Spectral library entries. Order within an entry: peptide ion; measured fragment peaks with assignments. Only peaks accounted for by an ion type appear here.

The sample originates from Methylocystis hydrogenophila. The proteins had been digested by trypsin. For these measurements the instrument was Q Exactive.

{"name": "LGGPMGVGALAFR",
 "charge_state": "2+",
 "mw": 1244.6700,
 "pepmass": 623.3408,
 "mz": [86.0971,104.0535,120.0811,127.0870,143.1179,155.0818,157.1338,171.1130,175.1190,185.1285,212.1030,228.1345,322.1868,343.1421,393.2245,442.2087,506.3087,509.7795,513.2488,538.2891,577.3462,634.3676,733.4357,790.4578,921.4982,1018.5450,1075.5748,1132.5999],
 "rel": [922,144,225,126,135,173,57,126,280,37,149,101,90,128,101,69,94,367,66,95,120,999,248,915,310,73,69,176],
 "label": ["imm L/I","imm M","imm F","internal GP-CO","a2","internal GP","internal AL-CO","b2","y1","internal AL","internal GGP","b3","y2","internal GGPM","y3","internal PMGVG","y4","y10++","b6","y11++","y5","y6","y7","y8","y9","y10","y11","y12"]}
Conf.: 99%

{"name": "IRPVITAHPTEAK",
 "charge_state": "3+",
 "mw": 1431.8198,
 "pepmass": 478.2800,
 "mz": [110.0717,129.1024,130.0864,147.1129,169.1334,171.1130,175.1190,181.0958,197.1288,199.1076,200.1394,209.1039,218.1500,235.1190,253.1659,270.1924,273.1498,310.1398,328.1503,329.1831,331.7206,341.6798,347.1935,399.1871,444.7749,448.2403,466.3139,472.2788,527.2827,534.8196,543.8244,545.2932,579.3995,599.3457,608.3459,643.8629,662.4345,664.3427,680.4465,682.3540,723.4887,751.4819,854.4449,860.5450,888.5401],
 "rel": [999,303,174,197,34,40,98,51,48,61,42,31,304,110,139,79,84,110,117,46,66,101,43,111,168,86,130,41,59,80,60,663,107,157,209,94,74,31,108,57,164,593,40,44,238],
 "label": ["imm H","y1-H2O","y1-NH3","y1","internal PV-CO","internal PT-CO","b3-H2O++","internal PT-H2O","internal PV","internal PT","y2-H2O","internal AH","y2","internal HP","b2-NH3","b2","y5++","internal PTE-H2O","internal PTE","y3-H2O","b6-H2O++","y6++","y3","internal PTEA","b8++","y4","b4","prec-H2O+++","y5-H2O","b10-H2O++","b10++","y5","b5","b11-H2O++","b11++","b12++","b6-H2O","y6-H2O","b6","y6","a7","b7","y8","a8","b8"]}
Conf.: 99%

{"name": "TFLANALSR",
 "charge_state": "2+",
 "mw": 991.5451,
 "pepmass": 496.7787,
 "mz": [74.0608,86.0971,120.0810,157.1333,175.1189,185.1286,221.1286,233.1647,249.1234,257.1237,261.1592,262.1508,344.1955,362.2071,370.2083,375.2356,446.2718,543.2881,560.3152,631.3524,727.4082,744.4360,891.5010],
 "rel": [44,320,137,40,75,44,999,43,428,18,24,40,14,64,15,51,65,17,219,467,19,704,21],
 "label": ["a1","imm L/I","imm F","internal LA-CO","y1","internal LA","a2","internal FL-CO","b2","internal ANA","internal FL","y2","b3-H2O","b3","internal LANA","y3","y4","y5-NH3","y5","y6","y7-NH3","y7","y8"]}
Conf.: 99%

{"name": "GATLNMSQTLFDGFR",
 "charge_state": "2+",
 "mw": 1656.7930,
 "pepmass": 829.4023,
 "mz": [120.0811,129.0659,175.1189,187.1441,197.1292,202.1192,212.1030,215.1395,218.0958,228.1344,230.1136,246.0904,311.1729,315.2023,325.1870,329.1828,343.1974,379.2087,439.2312,440.2130,457.2436,494.2352,570.2664,571.2552,588.2799,624.2782,641.3040,657.3071,658.2928,675.3167,754.3887,855.4356,965.4846,966.4694,983.4948,1052.5151,1070.5266,1183.5671,1184.5509,1201.5675,1297.6001,1298.5881,1315.6107,1428.6882],
 "rel": [83,37,141,131,58,33,321,95,45,127,530,70,56,52,170,90,67,633,73,150,47,154,42,67,70,32,428,42,45,35,228,399,44,77,336,75,999,51,53,513,37,104,761,89],
 "label": ["imm F","b2","y1","internal TL-CO","internal TL-H2O","a3","b3-H2O","internal TL","internal NM-CO","internal LN","b3","internal NM","internal TLN-H2O","a4","b4-H2O","internal TLN","b4","y3","b5-H2O","b5-NH3","b5","y4","b6-H2O","b6-NH3","b6","y5-NH3","y5","b7-H2O","b7-NH3","b7","y6","y7","y8-H2O","y8-NH3","y8","y9-H2O","y9","y10-H2O","y10-NH3","y10","y11-H2O","y11-NH3","y11","y12"]}
Conf.: 99%

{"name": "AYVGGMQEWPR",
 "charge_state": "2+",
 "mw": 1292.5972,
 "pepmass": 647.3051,
 "mz": [104.0534,129.1024,136.0757,157.0973,175.1191,207.1129,214.1185,235.1077,235.1422,246.0907,255.1454,258.1081,260.1057,263.1399,272.1717,317.1269,334.1765,345.1587,358.1788,374.1497,391.1980,423.7000,441.2252,452.2106,458.2513,480.7209,530.2556,587.2930,698.3279,715.3522,846.3918,903.4136,942.4243,943.4128,960.4352,1042.4763,1059.5034],
 "rel": [26,27,420,39,61,801,39,674,69,13,31,11,11,20,225,15,37,12,13,12,10,16,19,12,133,12,26,95,17,132,61,207,18,25,999,11,395],
 "label": ["imm M","internal VG-CO","imm Y","internal VG","y1","a2","internal VGG","b2","internal YV-CO","internal GGM","y2-NH3","internal QE","internal MQ","internal YV","y2","internal GMQ","b3","internal VGGM","y5++","internal GGMQ","b4","y6++","y3-NH3","y7++","y3","y8++","y9++","y4","y5-NH3","y5","y6","y7","y8-H2O","y8-NH3","y8","y9-NH3","y9"]}
Conf.: 99%

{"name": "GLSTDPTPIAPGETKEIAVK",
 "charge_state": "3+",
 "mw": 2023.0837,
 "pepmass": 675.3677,
 "mz": [143.1179,147.1129,171.0765,171.1127,183.1493,185.1291,189.0872,199.1078,211.1442,240.1343,246.1810,258.1448,282.1811,286.1032,304.1139,314.1346,341.1816,409.2466,456.2068,474.2218,480.2828,536.3067,571.8245,727.4168,766.9412,775.9435,833.4548,883.9770,927.4962,974.5554,1071.6039,1142.6429,1352.7816],
 "rel": [847,127,252,563,217,161,83,190,187,85,82,197,295,219,169,101,109,86,127,66,147,291,264,168,60,607,126,66,140,84,999,357,344],
 "label": ["a2","y1","internal ST-H2O","b2","internal PI-CO","internal IA","internal ST","internal PT","internal PI","b3-H2O","y2","b3","internal PIA","internal STD-H2O","internal STD","internal TDP","b4-H2O","internal PTPI","b5-H2O","b5","internal PTPIA","y10++","y11++","y14++","y15-H2O++","y15++","y16++","y17++","y18++","y9","y10","y11","y13"]}
Conf.: 99%